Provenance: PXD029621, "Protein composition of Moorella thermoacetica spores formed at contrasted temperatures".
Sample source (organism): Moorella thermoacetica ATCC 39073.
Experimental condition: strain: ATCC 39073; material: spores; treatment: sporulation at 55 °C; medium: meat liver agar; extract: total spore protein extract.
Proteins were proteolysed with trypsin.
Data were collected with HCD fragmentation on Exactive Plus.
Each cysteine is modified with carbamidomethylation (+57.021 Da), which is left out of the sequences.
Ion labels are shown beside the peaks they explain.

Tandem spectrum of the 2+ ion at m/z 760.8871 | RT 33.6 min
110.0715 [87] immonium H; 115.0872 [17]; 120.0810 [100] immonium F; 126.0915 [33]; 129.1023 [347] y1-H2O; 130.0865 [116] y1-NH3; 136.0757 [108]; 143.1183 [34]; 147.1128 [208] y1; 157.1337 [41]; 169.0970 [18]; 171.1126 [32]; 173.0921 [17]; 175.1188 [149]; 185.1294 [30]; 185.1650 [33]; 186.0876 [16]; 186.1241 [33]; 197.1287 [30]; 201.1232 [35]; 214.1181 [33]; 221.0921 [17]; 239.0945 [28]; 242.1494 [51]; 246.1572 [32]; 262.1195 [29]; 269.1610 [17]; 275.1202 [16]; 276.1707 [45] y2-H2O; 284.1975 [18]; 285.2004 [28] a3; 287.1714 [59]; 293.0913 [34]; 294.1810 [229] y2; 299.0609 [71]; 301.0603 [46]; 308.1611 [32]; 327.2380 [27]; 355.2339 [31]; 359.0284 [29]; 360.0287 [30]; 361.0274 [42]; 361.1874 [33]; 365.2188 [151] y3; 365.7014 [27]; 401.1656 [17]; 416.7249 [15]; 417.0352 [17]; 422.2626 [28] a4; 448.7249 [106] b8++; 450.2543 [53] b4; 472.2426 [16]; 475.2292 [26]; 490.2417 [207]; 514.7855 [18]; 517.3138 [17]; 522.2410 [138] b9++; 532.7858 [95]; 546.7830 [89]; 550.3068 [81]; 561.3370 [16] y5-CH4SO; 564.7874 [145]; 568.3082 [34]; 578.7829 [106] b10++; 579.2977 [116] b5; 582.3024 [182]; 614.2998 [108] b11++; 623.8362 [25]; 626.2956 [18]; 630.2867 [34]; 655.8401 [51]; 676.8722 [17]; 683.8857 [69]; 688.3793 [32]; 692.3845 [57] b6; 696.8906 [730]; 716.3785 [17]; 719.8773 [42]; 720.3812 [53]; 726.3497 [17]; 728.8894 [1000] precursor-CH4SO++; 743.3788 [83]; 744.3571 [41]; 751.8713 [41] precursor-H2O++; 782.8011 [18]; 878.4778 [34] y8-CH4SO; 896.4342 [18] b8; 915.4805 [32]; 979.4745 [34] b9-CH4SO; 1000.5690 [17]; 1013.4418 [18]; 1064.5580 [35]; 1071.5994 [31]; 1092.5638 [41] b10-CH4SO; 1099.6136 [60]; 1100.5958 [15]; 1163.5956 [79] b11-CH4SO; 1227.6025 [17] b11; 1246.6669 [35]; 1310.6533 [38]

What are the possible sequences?
GRVHELGM(ox)M(ox)IAFK, probability 0.99

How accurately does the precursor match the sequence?
Calculation gives m/z 760.8892, hence an error of -2.8 ppm.

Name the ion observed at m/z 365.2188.
m/z 365.2188 represents y3, namely the last 3 residues (AFK), charge 1+.